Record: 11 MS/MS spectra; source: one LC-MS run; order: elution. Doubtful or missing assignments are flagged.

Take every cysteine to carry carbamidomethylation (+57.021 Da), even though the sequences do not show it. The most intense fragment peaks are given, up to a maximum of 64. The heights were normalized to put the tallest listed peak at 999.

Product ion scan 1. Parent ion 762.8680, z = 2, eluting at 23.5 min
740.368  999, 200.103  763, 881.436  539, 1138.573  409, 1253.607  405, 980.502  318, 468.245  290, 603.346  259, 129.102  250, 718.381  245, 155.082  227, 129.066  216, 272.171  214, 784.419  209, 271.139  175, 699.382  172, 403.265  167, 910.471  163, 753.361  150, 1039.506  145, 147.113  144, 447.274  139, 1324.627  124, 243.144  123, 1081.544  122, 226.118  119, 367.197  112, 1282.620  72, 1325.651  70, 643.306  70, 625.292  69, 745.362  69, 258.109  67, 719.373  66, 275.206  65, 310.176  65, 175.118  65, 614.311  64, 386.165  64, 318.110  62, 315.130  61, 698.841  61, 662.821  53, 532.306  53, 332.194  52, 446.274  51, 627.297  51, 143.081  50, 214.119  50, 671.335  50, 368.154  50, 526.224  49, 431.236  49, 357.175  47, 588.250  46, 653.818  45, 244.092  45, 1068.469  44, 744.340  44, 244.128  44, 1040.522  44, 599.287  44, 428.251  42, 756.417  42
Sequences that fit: {"GAAADGTVYDAEGAKK picked at isotope +1": 0.99}
Modified residues: none; Formula: C64H102N18O25; Calculated monoisotopic mass: 1522.7264 Da; Share of listed intensity explained: 57%; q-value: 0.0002; Observed mass: 1523.721 Da (M+1 peak)
Assigned peaks:
200.103 b3
881.436 y8
1138.573 y11
1253.607 y12
980.502 y9
603.346 y6
129.102 y1-H2O
718.381 y7
129.066 b2
271.139 b4
403.265 y4
753.361 precursor-H2O^2
147.113 y1
1324.627 y13
243.144 a4
1081.544 y10
643.306 b8
625.292 b8-H2O
258.109 internal-AAD
275.206 y2
386.165 b5
315.130 internal-AADG
662.821 y13^2
532.306 y5
627.297 y12^2
143.081 internal-AA
214.119 internal-AAA
368.154 b5-H2O
526.224 b7-H2O
653.818 y13-H2O^2
244.092 internal-ADG

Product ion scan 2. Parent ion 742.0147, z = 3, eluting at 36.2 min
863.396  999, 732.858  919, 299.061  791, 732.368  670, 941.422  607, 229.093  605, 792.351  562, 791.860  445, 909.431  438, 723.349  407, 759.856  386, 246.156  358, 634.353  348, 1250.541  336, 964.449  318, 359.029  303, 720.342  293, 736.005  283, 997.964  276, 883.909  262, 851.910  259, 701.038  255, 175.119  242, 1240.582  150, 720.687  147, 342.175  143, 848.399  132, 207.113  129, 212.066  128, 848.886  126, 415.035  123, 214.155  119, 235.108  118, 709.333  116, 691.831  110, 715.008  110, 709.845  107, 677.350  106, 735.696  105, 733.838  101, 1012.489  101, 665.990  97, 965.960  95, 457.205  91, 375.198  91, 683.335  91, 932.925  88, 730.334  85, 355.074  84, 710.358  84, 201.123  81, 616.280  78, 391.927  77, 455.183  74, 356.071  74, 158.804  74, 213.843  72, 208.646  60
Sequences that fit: {"NNLDAIHDTVHEM[+15.9949]ARDEAR picked at isotope +1": 0.85, "another sequence or form": 0.15}
Modified residues: oxidation on M13; Formula: C89H143N31O34S; Calculated monoisotopic mass: 2222.0134 Da; Share of listed intensity explained: 37%; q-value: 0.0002; Observed mass: 2223.022 Da (M+1 peak)
Assigned peaks:
941.422 y16^2
229.093 b2
791.860 y13^2
909.431 y16-CH4SO^2
759.856 y13-CH4SO^2
246.156 y2
720.342 precursor-CH4SO^3
736.005 precursor-NH3^3
997.964 y17^2
883.909 y15^2
851.910 y15-CH4SO^2
175.119 y1
342.175 b3
848.399 y14^2
212.066 b2-NH3
457.205 b4
375.198 y3
932.925 y16-NH3^2

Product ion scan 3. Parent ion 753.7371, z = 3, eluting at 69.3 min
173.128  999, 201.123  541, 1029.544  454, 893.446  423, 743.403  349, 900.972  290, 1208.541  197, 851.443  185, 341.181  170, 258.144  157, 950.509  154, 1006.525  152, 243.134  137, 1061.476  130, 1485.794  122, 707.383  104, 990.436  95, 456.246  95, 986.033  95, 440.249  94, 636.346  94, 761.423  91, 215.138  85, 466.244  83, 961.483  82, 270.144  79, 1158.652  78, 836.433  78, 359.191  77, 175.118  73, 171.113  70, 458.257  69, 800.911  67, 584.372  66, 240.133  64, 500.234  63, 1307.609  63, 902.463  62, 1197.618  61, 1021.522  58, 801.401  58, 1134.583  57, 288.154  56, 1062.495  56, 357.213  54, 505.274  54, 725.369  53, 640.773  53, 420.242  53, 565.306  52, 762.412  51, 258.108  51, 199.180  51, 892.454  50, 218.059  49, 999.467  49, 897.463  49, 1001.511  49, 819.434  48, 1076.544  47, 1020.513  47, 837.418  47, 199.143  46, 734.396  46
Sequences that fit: {"TVSAVVTDPTEKPATPMISSVK picked at isotope +1": 0.90}
Modified residues: none; Formula: C98H168N24O34S; Calculated monoisotopic mass: 2257.1875 Da; Share of listed intensity explained: 60%; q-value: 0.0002; Observed mass: 2258.189 Da (M+1 peak)
Assigned peaks:
173.128 a2
201.123 b2
1029.544 y20^2
743.403 y14^2
900.972 y17^2
851.443 y16^2
341.181 b4-H2O
258.144 internal-EK
950.509 y18^2
1485.794 y14
456.246 internal-PTEK
986.033 y19^2
440.249 b5-H2O
761.423 y7
270.144 b3-H2O
1158.652 y11
359.191 b4
171.113 internal-AV
458.257 b5
800.911 y15^2
240.133 internal-EK-H2O
288.154 b3
357.213 internal-VSAV
420.242 y4
892.454 y17-NH3^2
199.143 internal-VV
734.396 y14-H2O^2

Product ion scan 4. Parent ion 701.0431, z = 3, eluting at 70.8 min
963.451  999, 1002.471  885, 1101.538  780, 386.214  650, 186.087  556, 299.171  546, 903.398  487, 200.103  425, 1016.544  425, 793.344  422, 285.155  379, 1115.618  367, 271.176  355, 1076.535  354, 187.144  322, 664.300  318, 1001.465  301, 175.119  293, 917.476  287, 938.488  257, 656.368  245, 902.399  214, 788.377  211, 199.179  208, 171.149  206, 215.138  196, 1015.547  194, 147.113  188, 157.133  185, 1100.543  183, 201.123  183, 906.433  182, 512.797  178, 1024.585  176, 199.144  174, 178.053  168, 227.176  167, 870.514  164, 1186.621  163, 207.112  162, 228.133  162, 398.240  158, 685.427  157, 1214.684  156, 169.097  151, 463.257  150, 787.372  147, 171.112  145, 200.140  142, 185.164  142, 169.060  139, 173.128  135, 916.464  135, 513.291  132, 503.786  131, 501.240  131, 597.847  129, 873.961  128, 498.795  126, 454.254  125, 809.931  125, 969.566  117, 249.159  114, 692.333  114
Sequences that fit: {"NKKDGIPATVIGIEYDPNR picked at isotope +1": 0.99}
Modified residues: none; Formula: C92H150N26O30; Calculated monoisotopic mass: 2099.1011 Da; Share of listed intensity explained: 27%; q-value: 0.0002; Observed mass: 2100.107 Da (M+1 peak)
Assigned peaks:
963.451 y8
386.214 y3
793.344 y6
1076.535 y9
664.300 y5
175.119 y1
656.368 b6
906.433 y7
512.797 b10^2
1024.585 b10
463.257 b9^2
503.786 b10-H2O^2
501.240 y4
597.847 b12^2
454.254 b9-H2O^2

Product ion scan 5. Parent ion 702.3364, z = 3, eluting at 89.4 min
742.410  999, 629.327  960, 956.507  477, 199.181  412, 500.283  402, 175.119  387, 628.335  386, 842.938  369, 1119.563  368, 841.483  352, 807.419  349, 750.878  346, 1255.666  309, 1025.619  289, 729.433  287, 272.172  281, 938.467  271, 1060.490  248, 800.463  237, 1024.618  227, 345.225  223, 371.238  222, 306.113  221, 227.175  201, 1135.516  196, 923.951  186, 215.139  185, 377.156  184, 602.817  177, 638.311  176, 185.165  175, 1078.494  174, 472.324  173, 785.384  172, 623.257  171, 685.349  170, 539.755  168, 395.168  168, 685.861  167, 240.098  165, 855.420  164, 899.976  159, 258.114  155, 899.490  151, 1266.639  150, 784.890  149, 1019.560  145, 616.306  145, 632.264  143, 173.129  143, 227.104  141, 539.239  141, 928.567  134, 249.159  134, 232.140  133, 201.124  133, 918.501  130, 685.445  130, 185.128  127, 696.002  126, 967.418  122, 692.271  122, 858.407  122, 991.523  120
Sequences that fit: {"EQHAEDKFYDVLEEVPR picked at isotope +1": 0.99}
Modified residues: none; Formula: C93H138N24O32; Calculated monoisotopic mass: 2102.9909 Da; Share of listed intensity explained: 41%; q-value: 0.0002; Observed mass: 2103.987 Da (M+1 peak)
Assigned peaks:
742.410 y6
629.327 y5
956.507 y8
500.283 y4
175.119 y1
1119.563 y9
841.483 y7
272.172 y2
371.238 y3
923.951 y15^2
377.156 b3-H2O
623.257 b10-H2O^2
395.168 b3
240.098 b2-H2O
855.420 y14^2
1266.639 y10
616.306 y15^3
632.264 b10^2
696.002 precursor-H2O^3
692.271 b6-H2O

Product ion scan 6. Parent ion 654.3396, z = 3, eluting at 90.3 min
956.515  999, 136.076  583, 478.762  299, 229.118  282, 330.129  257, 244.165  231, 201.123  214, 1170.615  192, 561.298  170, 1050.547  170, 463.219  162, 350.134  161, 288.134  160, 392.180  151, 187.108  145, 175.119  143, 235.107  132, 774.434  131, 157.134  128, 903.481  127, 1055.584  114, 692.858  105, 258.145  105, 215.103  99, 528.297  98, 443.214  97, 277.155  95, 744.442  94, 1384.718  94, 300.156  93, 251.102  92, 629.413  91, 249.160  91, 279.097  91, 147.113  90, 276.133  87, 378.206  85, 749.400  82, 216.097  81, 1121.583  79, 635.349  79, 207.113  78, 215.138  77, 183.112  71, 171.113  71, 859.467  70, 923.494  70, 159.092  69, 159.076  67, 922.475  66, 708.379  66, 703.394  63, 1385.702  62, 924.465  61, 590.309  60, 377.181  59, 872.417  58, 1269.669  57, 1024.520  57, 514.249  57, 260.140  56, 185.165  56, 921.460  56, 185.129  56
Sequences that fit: {"IDYAIDVDVPDDNIVKR picked at isotope +1": 0.99}
Modified residues: none; Formula: C86H138N22O30; Calculated monoisotopic mass: 1958.9949 Da; Share of listed intensity explained: 65%; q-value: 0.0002; Observed mass: 1959.997 Da (M+1 peak)
Assigned peaks:
956.515 y8
136.076 imm(Y)
478.762 y8^2
229.118 b2
330.129 internal-DVD
201.123 a2
1170.615 y10
463.219 b4
350.134 internal-DYA
392.180 b3
187.108 internal-DV-CO
175.119 y1
235.107 internal-YA
157.134 internal-AI-CO
1055.584 y9
692.858 y12^2
215.103 internal-DV
528.297 y9^2
443.214 internal-IDVD
744.442 y6
1384.718 y12
300.156 internal-AID
251.102 internal-DY-CO
629.413 y5
279.097 internal-DY
749.400 y13^2
635.349 y11^2
207.113 internal-YA-CO
859.467 y7
1269.669 y11
185.129 internal-AI

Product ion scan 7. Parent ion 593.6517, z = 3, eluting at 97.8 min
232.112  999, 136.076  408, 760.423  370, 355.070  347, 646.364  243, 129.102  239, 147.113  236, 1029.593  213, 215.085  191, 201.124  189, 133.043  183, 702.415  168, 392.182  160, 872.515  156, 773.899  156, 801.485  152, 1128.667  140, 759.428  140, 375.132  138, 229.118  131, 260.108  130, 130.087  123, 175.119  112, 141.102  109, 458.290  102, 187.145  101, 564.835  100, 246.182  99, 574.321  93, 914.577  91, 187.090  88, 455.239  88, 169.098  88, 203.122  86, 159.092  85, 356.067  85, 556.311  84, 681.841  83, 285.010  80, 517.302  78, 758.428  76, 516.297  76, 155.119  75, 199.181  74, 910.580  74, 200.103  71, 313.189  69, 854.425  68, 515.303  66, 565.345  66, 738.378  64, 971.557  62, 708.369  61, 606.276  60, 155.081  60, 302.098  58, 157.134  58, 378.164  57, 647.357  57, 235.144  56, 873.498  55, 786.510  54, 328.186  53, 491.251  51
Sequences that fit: {"CVDLYVDLVKN[+0.9840]NVVK": 0.55, "CVDLYVDLVKNN[+0.9840]VVK": 0.40}
Too few site-determining ions to place the modification firmly.
Observed mass: 1777.933 Da
Assigned peaks (best match):
232.112 a2
136.076 imm(Y)
760.423 y13^2
646.364 y11^2
129.102 y1-H2O
147.113 y1
1029.593 y9
201.124 internal-DL-CO
133.043 a1
702.415 y6
392.182 internal-DLY
801.485 y7
1128.667 y10
375.132 b3
229.118 internal-DL
260.108 b2
130.087 y1-NH3
564.835 y10^2
246.182 y2
574.321 y5
914.577 y8
313.189 internal-NVV
515.303 y9^2
378.164 internal-YVD
328.186 internal-VDL
491.251 internal-VDLY

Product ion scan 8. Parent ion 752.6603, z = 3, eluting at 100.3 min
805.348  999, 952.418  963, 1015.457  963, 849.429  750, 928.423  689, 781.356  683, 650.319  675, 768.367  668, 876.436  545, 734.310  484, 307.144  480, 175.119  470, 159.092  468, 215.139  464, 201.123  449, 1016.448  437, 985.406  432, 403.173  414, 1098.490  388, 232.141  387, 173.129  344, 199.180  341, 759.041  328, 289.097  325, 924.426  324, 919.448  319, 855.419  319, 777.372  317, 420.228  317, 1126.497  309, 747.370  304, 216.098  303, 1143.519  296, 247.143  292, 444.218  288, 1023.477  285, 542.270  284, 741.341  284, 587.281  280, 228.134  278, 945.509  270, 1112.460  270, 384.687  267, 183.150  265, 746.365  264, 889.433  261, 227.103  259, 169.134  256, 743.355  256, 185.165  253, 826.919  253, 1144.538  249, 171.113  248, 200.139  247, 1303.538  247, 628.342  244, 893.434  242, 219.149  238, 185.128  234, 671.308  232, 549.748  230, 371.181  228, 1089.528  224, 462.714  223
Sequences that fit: {"SDREVM[+15.9949]AFCQSFMTELCK picked at isotope +1": 0.99}
Modified residues: oxidation on M6; Formula: C93H147N25O32S4; Calculated monoisotopic mass: 2253.9527 Da; Share of listed intensity explained: 35%; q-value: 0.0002; Observed mass: 2254.959 Da (M+1 peak)
Assigned peaks:
805.348 b7
952.418 b8
1015.457 y8
928.423 y7
781.356 y6
650.319 y5
734.310 b6
307.144 y2
403.173 b7^2
924.426 a8
420.228 y3
1126.497 y9-NH3
1143.519 y9
587.281 b5
1112.460 b9
1303.538 y10

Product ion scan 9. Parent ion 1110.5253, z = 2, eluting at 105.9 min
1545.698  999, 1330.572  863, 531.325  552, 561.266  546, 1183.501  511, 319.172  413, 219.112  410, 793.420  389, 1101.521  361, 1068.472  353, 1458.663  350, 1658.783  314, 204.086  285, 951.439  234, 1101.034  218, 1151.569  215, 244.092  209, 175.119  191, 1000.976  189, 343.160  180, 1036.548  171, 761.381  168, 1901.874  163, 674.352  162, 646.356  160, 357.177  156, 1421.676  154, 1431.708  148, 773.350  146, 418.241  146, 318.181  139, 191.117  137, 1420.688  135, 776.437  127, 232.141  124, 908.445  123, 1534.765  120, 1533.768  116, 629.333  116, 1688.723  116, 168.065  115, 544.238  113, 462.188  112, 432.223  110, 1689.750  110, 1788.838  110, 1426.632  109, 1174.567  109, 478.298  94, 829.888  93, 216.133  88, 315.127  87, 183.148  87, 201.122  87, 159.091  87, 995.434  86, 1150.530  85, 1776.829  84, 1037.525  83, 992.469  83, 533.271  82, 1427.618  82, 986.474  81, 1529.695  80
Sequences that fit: {"AFVNEISKFDCDFDLVSGR picked at isotope +1": 0.99}
Modified residues: only the fixed ones; Formula: C98H147N25O32S; Calculated monoisotopic mass: 2218.0365 Da; Share of listed intensity explained: 77%; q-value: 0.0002; Observed mass: 2219.036 Da (M+1 peak)
Assigned peaks:
1545.698 y13
1330.572 y11
531.325 y5
561.266 b5
1183.501 y10
319.172 y3
219.112 b2
793.420 y7
1101.521 precursor-NH3^2
1068.472 y9
1458.663 y12
1658.783 y14
951.439 y16^2
1151.569 b10
244.092 internal-NE
175.119 y1
1000.976 y17^2
343.160 internal-VNE
1036.548 b9
761.381 b7
1901.874 y16
674.352 b6
646.356 y6
357.177 internal-NEI
773.350 y13^2
418.241 y4
318.181 b3
191.117 a2
232.141 y2
908.445 y8
1688.723 b14
544.238 b5-NH3
432.223 b4
1426.632 b12
829.888 y14^2
216.133 internal-SK
201.122 internal-IS
992.469 y17-NH3^2
533.271 a5

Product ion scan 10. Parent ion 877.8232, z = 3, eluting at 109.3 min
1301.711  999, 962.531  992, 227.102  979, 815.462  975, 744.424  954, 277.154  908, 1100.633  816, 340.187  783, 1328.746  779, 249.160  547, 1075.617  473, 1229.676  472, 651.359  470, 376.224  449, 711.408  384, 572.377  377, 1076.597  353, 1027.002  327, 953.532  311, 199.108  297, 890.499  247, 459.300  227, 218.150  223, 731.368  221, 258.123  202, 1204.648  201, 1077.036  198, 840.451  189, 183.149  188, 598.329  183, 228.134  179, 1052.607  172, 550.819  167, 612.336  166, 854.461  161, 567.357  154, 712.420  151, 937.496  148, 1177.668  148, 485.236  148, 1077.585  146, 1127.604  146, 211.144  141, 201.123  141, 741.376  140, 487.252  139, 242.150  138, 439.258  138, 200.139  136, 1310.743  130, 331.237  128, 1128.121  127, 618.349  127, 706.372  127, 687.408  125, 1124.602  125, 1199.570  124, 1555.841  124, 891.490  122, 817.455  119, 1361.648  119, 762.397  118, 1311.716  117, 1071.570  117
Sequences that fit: {"LYVLEGSKPIEVPELFAGDIGAIAK picked at isotope +2": 0.99}
Modified residues: none; Formula: C123H197N27O36; Calculated monoisotopic mass: 2628.4415 Da; Share of listed intensity explained: 71%; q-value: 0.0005; Observed mass: 2630.448 Da (M+2 peak)
Assigned peaks:
1301.711 y13
962.531 y10
227.102 internal-PE
815.462 y9
744.424 y8
277.154 b2
1100.633 b10
340.187 internal-PIE
1328.746 b12
249.160 a2
1075.617 y11
1229.676 b11
651.359 y13^2
376.224 b3
572.377 y6
199.108 internal-PE-CO
890.499 b8
218.150 y2
1204.648 y12
183.149 internal-PI-CO
550.819 b10^2
211.144 internal-PI
201.123 y2-NH3
487.252 internal-PELF
242.150 internal-IGA
439.258 internal-PIEV
200.139 y2-H2O
1310.743 b12-H2O
331.237 y3
618.349 b5
687.408 y7
762.397 b7
1311.716 b12-NH3

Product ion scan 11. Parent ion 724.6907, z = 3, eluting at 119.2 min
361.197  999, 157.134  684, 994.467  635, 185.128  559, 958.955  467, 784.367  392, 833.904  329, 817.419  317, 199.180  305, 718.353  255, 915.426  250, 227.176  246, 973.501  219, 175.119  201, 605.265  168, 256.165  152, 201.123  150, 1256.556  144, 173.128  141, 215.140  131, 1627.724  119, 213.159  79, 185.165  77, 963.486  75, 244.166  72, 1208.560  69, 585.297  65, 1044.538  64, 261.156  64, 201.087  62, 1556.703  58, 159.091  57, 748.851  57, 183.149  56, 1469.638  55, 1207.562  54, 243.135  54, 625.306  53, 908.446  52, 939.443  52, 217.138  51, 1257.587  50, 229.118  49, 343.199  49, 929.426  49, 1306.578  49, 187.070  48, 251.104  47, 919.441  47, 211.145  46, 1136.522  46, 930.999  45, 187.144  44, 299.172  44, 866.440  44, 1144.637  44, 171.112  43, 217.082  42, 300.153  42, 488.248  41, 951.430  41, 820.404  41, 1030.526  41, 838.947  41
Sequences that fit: unassigned
Observed mass: 2171.050 Da

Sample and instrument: Digestion of the proteins employed trypsin.